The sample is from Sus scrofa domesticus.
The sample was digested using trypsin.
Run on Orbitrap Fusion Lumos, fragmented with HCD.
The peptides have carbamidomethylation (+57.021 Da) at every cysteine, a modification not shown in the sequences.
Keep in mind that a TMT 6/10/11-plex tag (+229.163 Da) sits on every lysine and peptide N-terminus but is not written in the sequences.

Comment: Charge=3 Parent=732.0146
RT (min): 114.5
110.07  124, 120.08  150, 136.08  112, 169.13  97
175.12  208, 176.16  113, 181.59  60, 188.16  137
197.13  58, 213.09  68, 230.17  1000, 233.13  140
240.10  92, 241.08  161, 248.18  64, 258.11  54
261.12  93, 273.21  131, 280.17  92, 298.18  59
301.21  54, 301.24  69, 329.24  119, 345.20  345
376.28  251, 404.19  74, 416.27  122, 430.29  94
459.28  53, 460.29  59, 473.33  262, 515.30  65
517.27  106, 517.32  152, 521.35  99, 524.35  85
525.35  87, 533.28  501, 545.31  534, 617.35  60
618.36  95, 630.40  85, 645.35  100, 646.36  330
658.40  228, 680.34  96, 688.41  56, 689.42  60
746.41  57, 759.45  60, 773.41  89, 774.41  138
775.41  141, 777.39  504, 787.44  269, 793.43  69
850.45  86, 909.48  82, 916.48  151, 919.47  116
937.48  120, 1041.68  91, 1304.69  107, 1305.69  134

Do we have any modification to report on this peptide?
No.

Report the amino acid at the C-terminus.
R (arginine).

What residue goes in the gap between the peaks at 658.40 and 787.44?
Observed 129.04, residue mass 129.04, matched to glutamate (E).

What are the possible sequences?
* VSEIEEEQEDPYLNDR (prob. 99%)

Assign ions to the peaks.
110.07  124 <unassigned>, 120.08  150 <unassigned>, 136.08  112 <immonium Y>, 169.13  97 <unassigned>
175.12  208 <y1>, 176.16  113 <unassigned>, 181.59  60 <unassigned>, 188.16  137 <unassigned>
197.13  58 <unassigned>, 213.09  68 <unassigned>, 230.17  1000 <intact tag>, 233.13  140 <unassigned>
240.10  92 <unassigned>, 241.08  161 <unassigned>, 248.18  64 <unassigned>, 258.11  54 <unassigned>
261.12  93 <unassigned>, 273.21  131 <unassigned>, 280.17  92 <unassigned>, 298.18  59 <unassigned>
301.21  54 <unassigned>, 301.24  69 <a1>, 329.24  119 <b1>, 345.20  345 <unassigned>
376.28  251 <unassigned>, 404.19  74 <y3>, 416.27  122 <b2>, 430.29  94 <unassigned>
459.28  53 <unassigned>, 460.29  59 <unassigned>, 473.33  262 <unassigned>, 515.30  65 <unassigned>
517.27  106 <y4>, 517.32  152 <a3>, 521.35  99 <unassigned>, 524.35  85 <unassigned>
525.35  87 <unassigned>, 533.28  501 <unassigned>, 545.31  534 <b3>, 617.35  60 <unassigned>
618.36  95 <unassigned>, 630.40  85 <a4>, 645.35  100 <unassigned>, 646.36  330 <unassigned>
658.40  228 <b4>, 680.34  96 <y5>, 688.41  56 <unassigned>, 689.42  60 <unassigned>
746.41  57 <unassigned>, 759.45  60 <a5>, 773.41  89 <unassigned>, 774.41  138 <unassigned>
775.41  141 <unassigned>, 777.39  504 <y6>, 787.44  269 <b5>, 793.43  69 <unassigned>
850.45  86 <unassigned>, 909.48  82 <unassigned>, 916.48  151 <b6>, 919.47  116 <unassigned>
937.48  120 <unassigned>, 1041.68  91 <unassigned>, 1304.69  107 <unassigned>, 1305.69  134 <unassigned>

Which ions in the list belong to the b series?
b1, b2, b3, b4, b5 and b6.